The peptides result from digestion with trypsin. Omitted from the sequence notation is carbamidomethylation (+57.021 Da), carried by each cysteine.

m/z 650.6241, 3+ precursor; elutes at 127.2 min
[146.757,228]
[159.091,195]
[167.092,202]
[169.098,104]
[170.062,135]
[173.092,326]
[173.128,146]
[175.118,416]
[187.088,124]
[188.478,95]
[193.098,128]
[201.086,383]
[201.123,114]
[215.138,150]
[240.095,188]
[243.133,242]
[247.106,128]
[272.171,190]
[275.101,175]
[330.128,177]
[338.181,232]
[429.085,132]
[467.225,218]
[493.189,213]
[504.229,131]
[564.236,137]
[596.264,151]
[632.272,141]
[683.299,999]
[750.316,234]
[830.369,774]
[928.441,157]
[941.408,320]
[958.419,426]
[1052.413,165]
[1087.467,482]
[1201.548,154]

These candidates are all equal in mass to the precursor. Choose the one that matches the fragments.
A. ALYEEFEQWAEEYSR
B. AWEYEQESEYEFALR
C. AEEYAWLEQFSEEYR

AEEYAWLEQFSEEYR, labeled C. b and y ions that find a matching peak: 2 for A, 1 for B and 13 for C.

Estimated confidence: 0.99
Annotated peaks: 159.091 imm. W | 173.092 a2 | 175.118 y1 | 201.086 b2 | 215.138 int. LE-CO | 243.133 int. LE | 330.128 b3 | 338.181 y2 | 467.225 y3 | 493.189 b4 | 564.236 b5 | 596.264 y4 | 683.299 y5 | 750.316 b6 | 830.369 y6 | 941.408 y7-NH3 | 958.419 y7 | 1087.467 y8